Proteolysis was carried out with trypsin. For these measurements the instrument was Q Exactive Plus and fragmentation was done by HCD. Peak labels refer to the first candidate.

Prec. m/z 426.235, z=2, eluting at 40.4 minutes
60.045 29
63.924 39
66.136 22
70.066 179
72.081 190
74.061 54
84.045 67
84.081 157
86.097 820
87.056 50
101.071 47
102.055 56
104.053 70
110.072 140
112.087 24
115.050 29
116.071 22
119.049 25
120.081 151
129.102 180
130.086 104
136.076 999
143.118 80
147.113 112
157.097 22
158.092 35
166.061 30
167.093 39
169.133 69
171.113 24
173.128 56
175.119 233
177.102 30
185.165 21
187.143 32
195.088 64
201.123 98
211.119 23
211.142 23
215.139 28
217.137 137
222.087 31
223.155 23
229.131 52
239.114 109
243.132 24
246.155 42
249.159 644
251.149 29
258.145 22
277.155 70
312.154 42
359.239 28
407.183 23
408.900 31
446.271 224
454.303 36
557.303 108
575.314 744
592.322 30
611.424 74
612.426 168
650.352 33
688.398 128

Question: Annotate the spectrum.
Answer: y1 at 175.119, y2 at 246.155, y3 at 359.239, y4 at 446.271, y5 at 575.314, y6 at 688.398, b2 at 277.155, y1-NH3 at 158.092, y2-NH3 at 229.131, y5-H2O at 557.303, a2 at 249.159, int SL-CO at 173.128, int SL at 201.123, int IE-CO at 215.139, int IE at 243.132, immonium S at 60.045, immonium E-H2O at 84.045, immonium L/I at 86.097, immonium E at 102.055, immonium R-NH3 at 112.087, immonium Y at 136.076

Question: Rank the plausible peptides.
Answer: YIESLAR [99%]

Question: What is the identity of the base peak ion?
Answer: m/z 136.076 = immonium Y; the immonium ion of tyrosine.

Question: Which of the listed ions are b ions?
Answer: b2.

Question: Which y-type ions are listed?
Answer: y1, y2, y3, y4, y5 and y6.